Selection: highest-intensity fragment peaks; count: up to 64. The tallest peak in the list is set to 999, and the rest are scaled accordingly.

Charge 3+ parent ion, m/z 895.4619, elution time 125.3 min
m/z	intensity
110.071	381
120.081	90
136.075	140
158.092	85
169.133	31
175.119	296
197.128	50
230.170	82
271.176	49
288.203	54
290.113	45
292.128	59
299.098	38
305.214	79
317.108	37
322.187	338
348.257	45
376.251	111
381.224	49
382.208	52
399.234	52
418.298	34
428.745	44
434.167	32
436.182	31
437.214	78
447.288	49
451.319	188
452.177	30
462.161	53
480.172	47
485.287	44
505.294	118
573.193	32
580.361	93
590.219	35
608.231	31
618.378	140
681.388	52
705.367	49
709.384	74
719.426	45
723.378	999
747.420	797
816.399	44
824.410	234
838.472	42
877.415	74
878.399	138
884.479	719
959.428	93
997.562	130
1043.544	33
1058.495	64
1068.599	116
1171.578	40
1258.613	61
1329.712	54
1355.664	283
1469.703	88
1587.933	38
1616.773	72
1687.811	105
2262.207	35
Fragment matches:
immonium H: 110.071
immonium F: 120.081
immonium Y: 136.075
y1-NH3: 158.092
y1: 175.119
tag ion: 305.214
y2: 322.187
a1: 348.257
b1: 376.251
y3: 437.214
b2: 505.294
b3: 618.378
b10-NH3++: 705.367
a4: 719.426
b4: 747.420
b5: 884.479
y7: 959.428
b6: 997.562
y8: 1058.495
b7: 1068.599
y9: 1171.578
y10: 1258.613
b9: 1329.712
y11: 1355.664
y12: 1469.703
y13: 1616.773
y14: 1687.811
ID: (tmtpro)-AELEHIAFNPSLVYLMDDFR (firm)
Modifications: a TMTpro tag on the N-terminus
Theoretical neutral mass: 2683.3641 Da
Matched intensity: 60%
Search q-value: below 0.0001

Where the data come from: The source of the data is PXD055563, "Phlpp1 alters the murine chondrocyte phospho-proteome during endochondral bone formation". The sample under study is from Mus musculus. Sample conditions: material: chondrocytes; extract: total protein (unenriched); fraction: 06. Enzyme used for proteolysis: trypsin. Measurements were performed with Orbitrap Fusion Lumos as the instrument.